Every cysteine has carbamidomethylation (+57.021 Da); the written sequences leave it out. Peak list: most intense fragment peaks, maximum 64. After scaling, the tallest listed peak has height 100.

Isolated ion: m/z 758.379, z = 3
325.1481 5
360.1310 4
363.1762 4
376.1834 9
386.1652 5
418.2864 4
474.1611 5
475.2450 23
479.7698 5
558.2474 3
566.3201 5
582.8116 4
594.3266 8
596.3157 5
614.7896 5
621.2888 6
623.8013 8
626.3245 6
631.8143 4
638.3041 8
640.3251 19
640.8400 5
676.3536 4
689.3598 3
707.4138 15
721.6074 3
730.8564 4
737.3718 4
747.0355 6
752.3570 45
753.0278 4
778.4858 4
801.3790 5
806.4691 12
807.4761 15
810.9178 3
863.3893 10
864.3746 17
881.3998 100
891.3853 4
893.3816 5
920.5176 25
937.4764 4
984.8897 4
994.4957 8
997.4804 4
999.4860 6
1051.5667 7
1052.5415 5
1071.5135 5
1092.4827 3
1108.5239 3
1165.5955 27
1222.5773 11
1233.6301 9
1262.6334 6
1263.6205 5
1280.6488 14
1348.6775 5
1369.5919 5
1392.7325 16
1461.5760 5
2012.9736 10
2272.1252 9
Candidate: LETLHLVNMNNIENYVDNK, 99%
Mods: none | Formula: C98H157N27O33S | Cleavages seen: 13 of 18 | Protein: Fibroleukin (Fgl2, P12804) | Taxon: Mus musculus | Order not shown by the fragments: L1-H5, N18-K19
Peak labels: 881.3998 = y7, 752.3570 = y6, 1165.5955 = b10, 920.5176 = b8, 475.2450 = y4, 640.3251 = b11^2, 864.3746 = y7-17, 1392.7325 = b12, 707.4138 = b6, 806.4691 = b7, 1222.5773 = y10, 863.3893 = y7-18, 2012.9736 = b17, 376.1834 = y3, 994.4957 = y8, 638.3041 = y5, 594.3266 = b5, 1051.5667 = b9, 1262.6334 = b11-17, 621.2888 = y5-17, 1071.5135 = y18-18^2, 631.8143 = b11-17^2, 360.1310 = internal NMN, 778.4858 = a7, 1108.5239 = y9

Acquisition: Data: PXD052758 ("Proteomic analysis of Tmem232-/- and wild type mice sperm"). Material from Mus musculus was analysed. Digestion of the proteins employed trypsin. Analysis was carried out on timsTOF Pro. Fragment m/z values are singly charged equivalents where a charge could be assigned, and as recorded otherwise.